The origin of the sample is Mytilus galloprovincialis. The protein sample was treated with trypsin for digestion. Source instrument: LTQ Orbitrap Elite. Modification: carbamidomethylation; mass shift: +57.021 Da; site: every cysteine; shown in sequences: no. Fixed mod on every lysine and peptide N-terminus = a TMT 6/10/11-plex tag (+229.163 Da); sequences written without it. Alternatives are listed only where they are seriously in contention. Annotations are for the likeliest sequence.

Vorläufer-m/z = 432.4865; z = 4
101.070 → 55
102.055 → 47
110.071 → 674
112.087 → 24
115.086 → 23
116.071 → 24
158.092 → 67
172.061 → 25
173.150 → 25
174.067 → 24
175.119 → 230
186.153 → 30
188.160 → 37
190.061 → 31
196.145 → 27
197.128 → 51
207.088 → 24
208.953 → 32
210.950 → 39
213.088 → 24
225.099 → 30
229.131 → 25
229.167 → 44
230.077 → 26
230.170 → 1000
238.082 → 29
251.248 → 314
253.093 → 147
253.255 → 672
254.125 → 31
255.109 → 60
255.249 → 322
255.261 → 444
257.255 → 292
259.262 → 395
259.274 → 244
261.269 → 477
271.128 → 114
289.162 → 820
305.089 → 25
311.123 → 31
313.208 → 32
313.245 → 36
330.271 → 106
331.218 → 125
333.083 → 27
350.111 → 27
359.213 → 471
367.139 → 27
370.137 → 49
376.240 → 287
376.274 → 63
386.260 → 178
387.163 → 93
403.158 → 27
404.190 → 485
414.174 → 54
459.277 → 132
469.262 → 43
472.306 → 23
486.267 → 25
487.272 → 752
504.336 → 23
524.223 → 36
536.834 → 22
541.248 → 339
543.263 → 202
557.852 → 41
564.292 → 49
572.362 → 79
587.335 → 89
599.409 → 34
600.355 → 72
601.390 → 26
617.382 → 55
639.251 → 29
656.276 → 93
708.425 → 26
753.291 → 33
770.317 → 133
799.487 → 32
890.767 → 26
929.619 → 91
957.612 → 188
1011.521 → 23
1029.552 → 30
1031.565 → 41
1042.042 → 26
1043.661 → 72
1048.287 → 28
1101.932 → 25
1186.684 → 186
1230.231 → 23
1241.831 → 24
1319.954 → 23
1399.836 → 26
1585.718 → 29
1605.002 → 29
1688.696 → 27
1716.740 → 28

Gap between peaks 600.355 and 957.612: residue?
It works out to 357.257, which fits lysine (K) with a TMT 6/10/11-plex tag (residue mass 357.258).

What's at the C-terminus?
Arginine, i.e. R.

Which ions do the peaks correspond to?
- 101.070: immonium Q
- 102.055: immonium E
- 110.071: immonium H
- 112.087: immonium R-NH3
- 158.092: y1-NH3
- 175.119: y1
- 225.099: DH-CO internal
- 230.077: ND internal
- 230.170: whole tag
- 253.093: DH internal
- 271.128: y4++
- 289.162: y2
- 331.218: a1
- 359.213: b1
- 367.139: NDH internal
- 387.163: y3-NH3
- 404.190: y3
- 459.277: a2
- 469.262: b2-H2O
- 472.306: KN internal
- 487.272: b2
- 524.223: y4-NH3
- 541.248: y4
- 564.292: y7++
- 572.362: a3
- 587.335: KND internal
- 599.409: QIK internal
- 600.355: b3
- 639.251: y5-NH3
- 656.276: y5
- 753.291: y6-NH3
- 770.317: y6
- 929.619: a4
- 957.612: b4
- 1186.684: b6

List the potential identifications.
EQIKNDHDNR
Est. probability: 0.99
Alternatives: none close